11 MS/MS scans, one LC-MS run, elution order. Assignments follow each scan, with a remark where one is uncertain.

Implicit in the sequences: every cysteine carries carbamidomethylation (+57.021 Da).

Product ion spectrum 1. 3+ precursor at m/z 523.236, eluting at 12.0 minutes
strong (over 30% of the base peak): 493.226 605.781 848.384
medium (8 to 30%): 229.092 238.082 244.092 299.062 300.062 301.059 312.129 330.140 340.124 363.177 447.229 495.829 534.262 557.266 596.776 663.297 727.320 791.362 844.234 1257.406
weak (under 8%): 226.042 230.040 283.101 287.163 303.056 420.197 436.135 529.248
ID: GGGGEPGAHGGAESGASGR, probability 99%
Interpreted peaks: 605.781 = y14++, 848.384 = y10, 493.226 = y11++, 791.362 = y9, 534.262 = y6, 596.776 = y14-H2O++, 447.229 = y5, 363.177 = internal-PGAH, 663.297 = y7, 229.092 = b4, 727.320 = y17++, 244.092 = internal-GGE, 340.124 = b5-H2O, 420.197 = internal-PGAHG

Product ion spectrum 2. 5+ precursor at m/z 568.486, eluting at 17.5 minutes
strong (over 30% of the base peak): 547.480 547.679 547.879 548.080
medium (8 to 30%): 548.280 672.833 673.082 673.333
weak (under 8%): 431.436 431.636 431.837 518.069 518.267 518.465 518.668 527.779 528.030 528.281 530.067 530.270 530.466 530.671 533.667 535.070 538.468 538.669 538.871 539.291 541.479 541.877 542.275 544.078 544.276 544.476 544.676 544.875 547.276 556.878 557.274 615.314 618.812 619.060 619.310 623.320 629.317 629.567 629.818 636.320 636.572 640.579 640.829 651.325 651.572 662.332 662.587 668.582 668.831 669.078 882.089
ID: no confident match

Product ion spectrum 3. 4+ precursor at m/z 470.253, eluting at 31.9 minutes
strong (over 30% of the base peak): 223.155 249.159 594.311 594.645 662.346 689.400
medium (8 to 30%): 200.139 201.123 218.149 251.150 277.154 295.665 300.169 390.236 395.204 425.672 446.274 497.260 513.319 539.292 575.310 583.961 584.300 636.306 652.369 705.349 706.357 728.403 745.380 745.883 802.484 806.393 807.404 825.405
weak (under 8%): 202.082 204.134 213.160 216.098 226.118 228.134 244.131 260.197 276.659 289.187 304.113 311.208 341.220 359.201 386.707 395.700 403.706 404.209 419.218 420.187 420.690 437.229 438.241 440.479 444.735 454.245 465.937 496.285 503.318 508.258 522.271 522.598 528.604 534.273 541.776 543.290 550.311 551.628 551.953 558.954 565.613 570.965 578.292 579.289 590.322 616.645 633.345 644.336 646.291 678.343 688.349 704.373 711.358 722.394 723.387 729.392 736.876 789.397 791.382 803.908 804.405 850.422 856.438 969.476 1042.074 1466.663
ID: unknown

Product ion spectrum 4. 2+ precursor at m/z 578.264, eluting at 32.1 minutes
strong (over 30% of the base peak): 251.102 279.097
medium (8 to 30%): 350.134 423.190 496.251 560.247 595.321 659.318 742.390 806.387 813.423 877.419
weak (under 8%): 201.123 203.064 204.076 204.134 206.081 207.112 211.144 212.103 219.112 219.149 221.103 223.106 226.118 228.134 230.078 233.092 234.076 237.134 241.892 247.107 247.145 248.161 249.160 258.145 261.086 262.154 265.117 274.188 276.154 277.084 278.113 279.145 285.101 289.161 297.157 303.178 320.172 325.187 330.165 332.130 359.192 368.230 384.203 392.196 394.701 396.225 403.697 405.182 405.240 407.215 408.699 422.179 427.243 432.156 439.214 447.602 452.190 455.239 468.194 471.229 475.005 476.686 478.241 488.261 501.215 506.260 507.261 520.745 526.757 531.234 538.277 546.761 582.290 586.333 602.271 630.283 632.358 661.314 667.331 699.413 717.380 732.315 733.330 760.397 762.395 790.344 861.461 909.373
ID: DYAFVHM(+15.99)EK, probability 99%
Interpreted peaks: 251.102 = a2, 279.097 = b2, 560.247 = y4, 813.423 = y7-CH4SO, 350.134 = b3, 877.419 = y7, 659.318 = y5, 742.390 = y6-CH4SO, 806.387 = y6, 496.251 = y4-CH4SO, 423.190 = y3, 595.321 = y5-CH4SO, 359.192 = y3-CH4SO, 439.214 = y7++, 455.239 = internal-AFVH, 384.203 = internal-FVH, 258.145 = y2-H2O, 285.101 = internal-HM(+15.99), 219.112 = internal-AF, 403.697 = y6++, 330.165 = y5++, 407.215 = y7-CH4SO++, 237.134 = internal-VH, 219.149 = internal-FV-CO, 520.745 = y8++, 405.182 = y3-H2O, 531.234 = internal-FVHM(+15.99), 733.330 = b6, 277.084 = internal-M(+15.99)E, 261.086 = b2-H2O, 276.154 = y2, 247.145 = internal-FV

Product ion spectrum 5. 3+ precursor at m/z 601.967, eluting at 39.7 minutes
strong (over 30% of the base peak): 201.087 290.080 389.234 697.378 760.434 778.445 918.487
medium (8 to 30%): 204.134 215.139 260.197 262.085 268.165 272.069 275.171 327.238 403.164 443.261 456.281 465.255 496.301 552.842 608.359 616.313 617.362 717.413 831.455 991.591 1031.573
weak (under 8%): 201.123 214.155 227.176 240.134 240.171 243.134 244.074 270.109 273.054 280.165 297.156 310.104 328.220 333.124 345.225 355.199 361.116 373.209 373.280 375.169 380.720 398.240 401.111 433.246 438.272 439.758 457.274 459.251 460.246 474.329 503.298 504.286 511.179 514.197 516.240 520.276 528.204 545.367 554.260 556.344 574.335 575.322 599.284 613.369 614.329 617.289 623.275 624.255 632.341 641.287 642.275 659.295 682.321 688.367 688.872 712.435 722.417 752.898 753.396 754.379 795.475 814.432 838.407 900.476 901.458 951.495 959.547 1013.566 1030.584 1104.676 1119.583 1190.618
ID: not identified

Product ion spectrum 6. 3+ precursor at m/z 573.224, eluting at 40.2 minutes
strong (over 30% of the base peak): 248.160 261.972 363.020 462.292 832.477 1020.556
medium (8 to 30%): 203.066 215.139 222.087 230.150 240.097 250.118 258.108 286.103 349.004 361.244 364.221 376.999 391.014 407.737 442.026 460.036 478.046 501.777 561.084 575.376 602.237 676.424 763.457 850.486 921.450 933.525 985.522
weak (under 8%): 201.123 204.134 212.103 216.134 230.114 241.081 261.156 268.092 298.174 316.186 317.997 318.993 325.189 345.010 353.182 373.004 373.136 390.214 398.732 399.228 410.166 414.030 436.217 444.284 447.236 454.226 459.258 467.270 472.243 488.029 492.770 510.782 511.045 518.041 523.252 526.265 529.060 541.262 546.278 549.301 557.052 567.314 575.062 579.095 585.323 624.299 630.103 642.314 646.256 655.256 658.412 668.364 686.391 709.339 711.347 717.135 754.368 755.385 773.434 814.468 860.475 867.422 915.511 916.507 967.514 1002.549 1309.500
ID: none found

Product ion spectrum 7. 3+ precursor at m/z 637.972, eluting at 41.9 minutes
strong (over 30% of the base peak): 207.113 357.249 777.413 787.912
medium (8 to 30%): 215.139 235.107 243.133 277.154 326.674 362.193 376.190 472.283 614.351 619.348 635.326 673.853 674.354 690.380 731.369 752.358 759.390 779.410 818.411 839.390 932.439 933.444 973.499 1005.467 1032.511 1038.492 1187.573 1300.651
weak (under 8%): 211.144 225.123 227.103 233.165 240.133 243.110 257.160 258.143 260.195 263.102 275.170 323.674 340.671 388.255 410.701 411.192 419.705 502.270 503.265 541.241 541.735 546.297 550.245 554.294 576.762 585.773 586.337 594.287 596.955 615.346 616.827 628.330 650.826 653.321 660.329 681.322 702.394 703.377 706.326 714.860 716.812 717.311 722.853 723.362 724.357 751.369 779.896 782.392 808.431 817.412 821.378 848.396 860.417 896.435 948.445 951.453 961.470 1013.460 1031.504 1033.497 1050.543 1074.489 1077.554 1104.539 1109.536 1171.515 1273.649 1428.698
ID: no reliable match

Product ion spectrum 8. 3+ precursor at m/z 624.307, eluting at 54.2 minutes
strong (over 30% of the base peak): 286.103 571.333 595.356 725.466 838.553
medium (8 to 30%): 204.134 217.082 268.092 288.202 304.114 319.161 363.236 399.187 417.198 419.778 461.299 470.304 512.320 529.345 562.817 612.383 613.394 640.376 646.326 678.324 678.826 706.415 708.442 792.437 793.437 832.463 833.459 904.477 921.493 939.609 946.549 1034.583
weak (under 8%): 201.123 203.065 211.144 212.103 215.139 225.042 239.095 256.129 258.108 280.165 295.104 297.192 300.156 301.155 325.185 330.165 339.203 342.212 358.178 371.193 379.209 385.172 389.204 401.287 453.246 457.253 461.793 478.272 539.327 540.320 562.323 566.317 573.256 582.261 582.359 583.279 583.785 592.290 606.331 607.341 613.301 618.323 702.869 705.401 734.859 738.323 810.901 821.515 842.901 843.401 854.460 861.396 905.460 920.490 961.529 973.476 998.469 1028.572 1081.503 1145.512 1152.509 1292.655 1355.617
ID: no peptide assigned

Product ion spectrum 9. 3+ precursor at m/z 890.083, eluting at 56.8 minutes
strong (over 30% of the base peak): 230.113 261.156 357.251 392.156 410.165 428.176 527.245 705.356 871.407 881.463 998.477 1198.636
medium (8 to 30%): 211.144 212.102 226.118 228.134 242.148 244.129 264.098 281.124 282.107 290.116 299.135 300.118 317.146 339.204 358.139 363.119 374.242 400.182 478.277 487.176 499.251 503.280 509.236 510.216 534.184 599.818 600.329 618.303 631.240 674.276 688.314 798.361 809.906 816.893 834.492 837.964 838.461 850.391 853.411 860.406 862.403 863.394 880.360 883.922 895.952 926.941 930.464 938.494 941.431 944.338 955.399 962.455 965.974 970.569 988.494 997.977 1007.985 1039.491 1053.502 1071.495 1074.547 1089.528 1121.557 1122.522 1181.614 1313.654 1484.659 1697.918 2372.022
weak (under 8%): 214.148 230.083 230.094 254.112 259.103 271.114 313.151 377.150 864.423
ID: (-17.03)-QSTQVM(+15.99)AASM(+15.99)SAFDPLKNQDEINK, probability 99%
Interpreted peaks: 428.176 = b4, 527.245 = b5, 1198.636 = y10, 410.165 = b4-H2O, 261.156 = y2, 230.113 = internal-AAS, 317.146 = internal-STQ, 860.406 = y7, 299.135 = internal-STQ-H2O, 965.974 = y18-CH4SO++, 926.941 = y16++, 1071.495 = y19++, 674.276 = b6, 212.102 = internal-AAS-H2O, 282.107 = b3-H2O, 1039.491 = y19-CH4SO++, 499.251 = a5, 503.280 = y4, 599.818 = y10++, 1313.654 = y11, 997.977 = y18++, 962.455 = y17++, 400.182 = a4, 374.242 = y3, 300.118 = b3, 618.303 = y5, 244.129 = y2-NH3, 809.906 = y14++, 509.236 = b5-H2O, 290.116 = internal-M(+15.99)AA, 988.494 = y8, 1181.614 = y10-NH3, 510.216 = b5-NH3, 487.176 = internal-NQDE, 377.150 = internal-M(+15.99)AAS

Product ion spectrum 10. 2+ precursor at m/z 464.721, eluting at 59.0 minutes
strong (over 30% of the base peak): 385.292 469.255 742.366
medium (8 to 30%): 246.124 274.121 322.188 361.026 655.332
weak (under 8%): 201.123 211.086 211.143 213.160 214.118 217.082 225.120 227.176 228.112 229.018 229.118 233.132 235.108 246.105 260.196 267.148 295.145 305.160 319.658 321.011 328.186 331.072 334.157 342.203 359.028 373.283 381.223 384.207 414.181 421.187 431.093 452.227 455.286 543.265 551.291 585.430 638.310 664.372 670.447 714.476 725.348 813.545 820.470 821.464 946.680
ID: GESWFFR, probability 98%
Interpreted peaks: 469.255 = y3, 742.366 = y5, 655.332 = y4, 322.188 = y2, 305.160 = y2-NH3, 452.227 = y3-NH3, 725.348 = y5-NH3, 319.658 = y4-NH3++, 421.187 = internal-SWF, 638.310 = y4-NH3, 246.105 = a3
Another precursor seems to contribute: IVEVLLIK, charge 2, m/z 463.82; its peaks: 213.160 = b2, 260.196 = y2, 342.203 = b3, 373.283 = y3, 585.430 = y5, 714.476 = y6, 813.545 = y7

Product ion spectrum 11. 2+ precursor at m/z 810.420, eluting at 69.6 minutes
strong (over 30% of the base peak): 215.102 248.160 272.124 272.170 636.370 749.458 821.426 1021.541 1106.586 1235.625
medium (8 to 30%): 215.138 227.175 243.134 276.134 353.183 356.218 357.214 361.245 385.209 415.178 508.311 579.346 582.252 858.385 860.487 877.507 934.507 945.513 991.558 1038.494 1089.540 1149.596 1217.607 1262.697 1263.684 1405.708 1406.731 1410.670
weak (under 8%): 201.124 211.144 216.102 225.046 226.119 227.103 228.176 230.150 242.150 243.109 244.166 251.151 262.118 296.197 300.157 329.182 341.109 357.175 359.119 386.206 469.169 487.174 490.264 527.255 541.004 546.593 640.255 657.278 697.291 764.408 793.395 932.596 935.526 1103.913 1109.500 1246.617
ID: DVGIEDNQLGAFLTK, probability 99%
Interpreted peaks: 272.124 = b3, 1235.625 = y11, 636.370 = y6, 749.458 = y7, 215.102 = b2, 1106.586 = y10, 248.160 = y2, 508.311 = y4, 357.214 = a4, 991.558 = y9, 361.245 = y3, 385.209 = b4, 1217.607 = y11-H2O, 579.346 = y5, 877.507 = y8, 860.487 = y8-NH3, 243.134 = internal-IE, 215.138 = internal-LT, 276.134 = internal-GAF, 1089.540 = y10-NH3, 359.119 = internal-EDN, 242.150 = internal-QL, 243.109 = internal-NQ, 341.109 = internal-EDN-H2O, 230.150 = y2-H2O, 487.174 = internal-EDNQ, 300.157 = internal-GIE

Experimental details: Taxonomy: Homo sapiens. Experimental condition: strain: HEK293T; material: cells; genotype: wild type. Cleaved with trypsin. These are HCD spectra acquired on Q Exactive.